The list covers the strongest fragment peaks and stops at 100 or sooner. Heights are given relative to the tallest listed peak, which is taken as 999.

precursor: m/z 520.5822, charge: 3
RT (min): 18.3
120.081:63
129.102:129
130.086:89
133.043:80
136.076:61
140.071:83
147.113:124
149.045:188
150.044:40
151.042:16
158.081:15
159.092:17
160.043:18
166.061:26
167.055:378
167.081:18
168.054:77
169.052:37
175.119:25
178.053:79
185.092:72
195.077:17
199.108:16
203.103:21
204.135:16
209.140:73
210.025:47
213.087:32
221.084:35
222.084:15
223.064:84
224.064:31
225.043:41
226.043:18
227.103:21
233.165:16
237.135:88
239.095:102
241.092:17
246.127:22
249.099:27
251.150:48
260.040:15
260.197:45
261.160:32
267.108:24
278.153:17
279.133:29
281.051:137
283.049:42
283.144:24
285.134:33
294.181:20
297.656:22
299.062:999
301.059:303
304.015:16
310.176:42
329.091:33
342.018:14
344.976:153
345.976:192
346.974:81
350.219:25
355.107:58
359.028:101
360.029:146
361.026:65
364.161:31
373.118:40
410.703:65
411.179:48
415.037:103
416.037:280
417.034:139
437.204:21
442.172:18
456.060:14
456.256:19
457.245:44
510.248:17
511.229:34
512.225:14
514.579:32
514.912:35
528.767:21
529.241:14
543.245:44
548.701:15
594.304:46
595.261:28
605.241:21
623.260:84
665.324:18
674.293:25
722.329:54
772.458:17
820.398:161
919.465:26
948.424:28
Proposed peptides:
#1 ETC[Carbamidomethyl]LHVPEHFYK - 99%
Mods: carbamidomethylation on C3 | Chemical formula: C71H102N18O20S | Precursor mass error: +0.6 ppm | Matched intensity: 20% | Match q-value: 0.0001 | Protein match: NACHT, LRR and PYD domains-containing protein 9 (NLRP9, Q7RTR0) | Neutral mass: 1558.725 Da | Order taken from the database: E1-T2, C3-L4, P7-E8
Peak labels: imm. F 120.081 | y1-H2O 129.102 | y1-NH3 130.086 | imm. C(cam) 133.043 | imm. Y 136.076 | y1 147.113 | a2 203.103 | b2-H2O 213.087 | y4++ 297.656 | y2 310.176 | b3-H2O 373.118 | y6++ 410.703 | y3 457.245 | prec-H2O+++ 514.579 | prec-H2O+++ iso1 514.912 | y8++ 528.767 | b9-H2O++ 543.245 | y4 594.304 | b5-H2O 623.260 | y10++ 665.324 | b6-H2O 722.329 | y6 820.398 | y7 919.465 | b8-H2O 948.424

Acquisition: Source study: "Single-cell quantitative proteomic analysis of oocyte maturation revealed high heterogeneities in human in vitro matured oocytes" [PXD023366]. Source species: Homo sapiens. Recorded for this sample: material: oocyte (single cell); time: metaphase II; treatment: in vitro maturation. The protein sample was treated with trypsin for digestion. Instrument: Q Exactive HF; fragmentation: HCD.